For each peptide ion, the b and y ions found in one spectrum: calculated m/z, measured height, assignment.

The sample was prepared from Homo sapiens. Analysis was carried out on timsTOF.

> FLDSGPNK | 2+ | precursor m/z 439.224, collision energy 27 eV
mz 358.2085 intens 3704 y3
mz 415.2299 intens 4075 y4
mz 463.2187 intens 1019 b4
mz 502.2620 intens 5186 y5
mz 617.2889 intens 10000 y6
mz 617.2930 intens 2314 b6
mz 730.3730 intens 7871 y7

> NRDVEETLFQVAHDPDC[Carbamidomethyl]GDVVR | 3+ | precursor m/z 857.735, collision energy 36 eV
mz 274.1874 intens 10000 y2
mz 373.2558 intens 7661 y3
mz 585.2538 intens 8784 y10^2
mz 616.7990 intens 8970 b10^2
mz 666.3331 intens 7944 b11^2
mz 701.8517 intens 6167 b12^2
mz 705.3348 intens 5049 y6
mz 770.3812 intens 5513 b13^2
mz 827.8947 intens 6914 b14^2
mz 917.4146 intens 6450 y8
mz 933.9345 intens 8877 b16^2
mz 1099.9740 intens 5981 b19^2
mz 1232.5906 intens 2150 b10
mz 1240.5375 intens 8413 y11
mz 1339.6060 intens 5605 y12

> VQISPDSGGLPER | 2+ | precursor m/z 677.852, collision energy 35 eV
mz 228.1343 intens 2061 b2
mz 304.1616 intens 665 y2
mz 341.2183 intens 2419 b3
mz 401.2143 intens 3464 y3
mz 428.2504 intens 1642 b4
mz 514.2984 intens 476 y4
mz 525.3031 intens 276 b5
mz 571.3198 intens 426 y5
mz 628.3413 intens 1750 y6
mz 640.3301 intens 201 b6
mz 715.3734 intens 4387 y7
mz 727.3621 intens 501 b7
mz 784.3835 intens 347 b8
mz 830.4003 intens 2076 y8
mz 841.4050 intens 217 b9
mz 927.4531 intens 9087 y9
mz 954.4891 intens 209 b10
mz 1014.4850 intens 10000 y10
mz 1127.5691 intens 5337 y11
mz 1180.5845 intens 196 b12
mz 1255.6277 intens 355 y12

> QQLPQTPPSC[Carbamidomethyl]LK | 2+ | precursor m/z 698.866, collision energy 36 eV
mz 257.1244 intens 2888 b2
mz 370.2085 intens 5356 b3
mz 420.2275 intens 2803 y3
mz 467.2613 intens 544 b4
mz 507.2596 intens 2551 y4
mz 595.3198 intens 963 b5
mz 604.3123 intens 2888 y5
mz 696.3675 intens 1841 b6
mz 701.3651 intens 8496 y6
mz 802.4128 intens 3933 y7
mz 930.4713 intens 377 y8
mz 977.5051 intens 2468 b9
mz 1027.5240 intens 10000 y9
mz 1140.6082 intens 502 y10

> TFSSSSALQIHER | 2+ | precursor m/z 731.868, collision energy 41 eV
mz 304.1616 intens 8379 y2
mz 423.1874 intens 5522 b4
mz 441.2205 intens 5713 y3
mz 668.2886 intens 10000 b7
mz 682.3631 intens 6382 y5
mz 795.4471 intens 5713 y6
mz 866.4843 intens 5620 y7
mz 953.5163 intens 857 y8
mz 1040.5483 intens 2952 y9
mz 1127.5803 intens 1143 y10
mz 1214.6124 intens 5522 y11

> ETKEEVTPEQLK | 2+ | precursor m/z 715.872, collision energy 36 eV
mz 359.1925 intens 10000 b3
mz 388.2554 intens 3721 y3
mz 488.2351 intens 8682 b4
mz 614.3508 intens 3643 y5
mz 617.2777 intens 3411 b5
mz 715.3985 intens 9302 y6
mz 716.3461 intens 9766 b6
mz 814.4669 intens 7441 y7
mz 817.3938 intens 7754 b7
mz 943.5095 intens 3101 y8
mz 1043.4891 intens 3411 b9
mz 1072.5521 intens 4729 y9
mz 1171.5477 intens 775 b10
mz 1200.6471 intens 2637 y10